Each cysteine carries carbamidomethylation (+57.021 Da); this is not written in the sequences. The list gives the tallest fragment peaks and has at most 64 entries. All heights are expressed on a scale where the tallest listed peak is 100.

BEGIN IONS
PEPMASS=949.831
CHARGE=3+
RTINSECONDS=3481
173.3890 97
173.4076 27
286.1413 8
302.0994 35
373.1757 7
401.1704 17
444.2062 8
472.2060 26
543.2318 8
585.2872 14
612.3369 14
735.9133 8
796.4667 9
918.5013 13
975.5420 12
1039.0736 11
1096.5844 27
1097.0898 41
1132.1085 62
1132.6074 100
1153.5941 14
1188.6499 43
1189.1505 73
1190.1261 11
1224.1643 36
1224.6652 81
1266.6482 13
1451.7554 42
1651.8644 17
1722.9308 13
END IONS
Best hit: AN[Deamidated]DVAIADQLLASIGQISDIFWETKK
Probability correct: 90%
Calculated monoisotopic mass: 2846.4702 Da | Cleavages seen: 11 of 25 | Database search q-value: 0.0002 | Species: Ferrimicrobium acidiphilum | Neutral mass: 2846.471 Da | Order not fixed by the main ion series: A1-D3, Q9-L10, S13-I14, G15-I17, S18-K26
Identified fragments:
286.1413 → internal DVA
302.0994 → b3
373.1757 → a4
401.1704 → b4
472.2060 → b5
585.2872 → b6
918.5013 → y16(2+)
1039.0736 → y18(2+)
1096.5844 → y19(2+)
1097.0898 → y19(2+) M+1
1132.1085 → y20(2+)
1132.6074 → y20(2+) M+1
1153.5941 → y9
1188.6499 → y21(2+)
1189.1505 → y21(2+) M+1
1224.1643 → y22(2+)
1224.6652 → y22(2+) M+1
1451.7554 → y12
1651.8644 → y14
1722.9308 → y15

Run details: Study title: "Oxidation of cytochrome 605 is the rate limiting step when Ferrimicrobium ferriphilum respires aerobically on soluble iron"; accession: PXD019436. Taxon: Ferrimicrobium acidiphilum DSM 19497. Cells lysed in 1% SDS with sonication, reduced with TCEP, alkylated with iodoacetamide, chloroform-methanol precipitated, trypsin digested, SepPak cleaned, basic reverse phase fractionated into 12 fractions; nano C18 LC on Orbitrap Fusion, DDA HCD. Sample conditions: run type: fraction series; strain: DSM 19497; material: cells; fraction: basic reverse phase fraction 06. Cleavage enzyme: trypsin. Fragment spectra were generated by HCD and measured on Orbitrap Fusion.